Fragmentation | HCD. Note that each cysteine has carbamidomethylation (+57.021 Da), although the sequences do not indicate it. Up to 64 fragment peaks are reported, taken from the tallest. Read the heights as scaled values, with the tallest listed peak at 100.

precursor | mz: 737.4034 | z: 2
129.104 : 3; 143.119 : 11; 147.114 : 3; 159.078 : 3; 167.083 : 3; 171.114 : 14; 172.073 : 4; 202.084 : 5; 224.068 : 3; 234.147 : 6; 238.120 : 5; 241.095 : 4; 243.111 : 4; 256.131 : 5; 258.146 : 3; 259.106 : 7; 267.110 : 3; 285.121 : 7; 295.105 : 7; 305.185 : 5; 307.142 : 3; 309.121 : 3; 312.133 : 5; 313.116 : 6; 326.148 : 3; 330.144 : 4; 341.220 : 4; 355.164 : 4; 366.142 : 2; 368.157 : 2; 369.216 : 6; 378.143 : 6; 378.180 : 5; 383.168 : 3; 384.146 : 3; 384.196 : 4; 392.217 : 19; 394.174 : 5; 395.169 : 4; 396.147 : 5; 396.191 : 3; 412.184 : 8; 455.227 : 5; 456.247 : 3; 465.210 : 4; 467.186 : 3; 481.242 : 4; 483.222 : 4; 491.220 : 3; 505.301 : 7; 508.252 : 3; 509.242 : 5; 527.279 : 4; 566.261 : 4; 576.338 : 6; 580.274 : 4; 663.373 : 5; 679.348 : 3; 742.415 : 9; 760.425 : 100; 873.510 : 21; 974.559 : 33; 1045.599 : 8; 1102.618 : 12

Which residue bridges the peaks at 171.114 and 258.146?
A difference of 87.032 is observed; it matches serine (S), residue mass 87.032.

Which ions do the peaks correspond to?
y1-H2O+ 129.104
a2+ 143.119
y1+ 147.114
int(AS) 159.078
b2+ 171.114
int(NG) 172.073
int(SN) 202.084
y2+ 234.147
int(PSA-H2O) 238.120
int(SNG-H2O) 241.095
int(NGA) 243.111
int(PSA) 256.131
b3+ 258.146
int(SNG) 259.106
y3+ 305.185
int(ASNG) 330.144
b4-NH3+ 355.164
int(LPSA) 369.216
y4+ 392.217
b5-NH3+ 412.184
int(PSALS) 456.247
b6-NH3+ 483.222
y5+ 505.301
y6+ 576.338
y7+ 663.373
y8-H2O+ 742.415
y8+ 760.425
y9+ 873.510
y10+ 974.559
y11+ 1045.599
y12+ 1102.618

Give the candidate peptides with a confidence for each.
VASNGATLPSALSASK (high)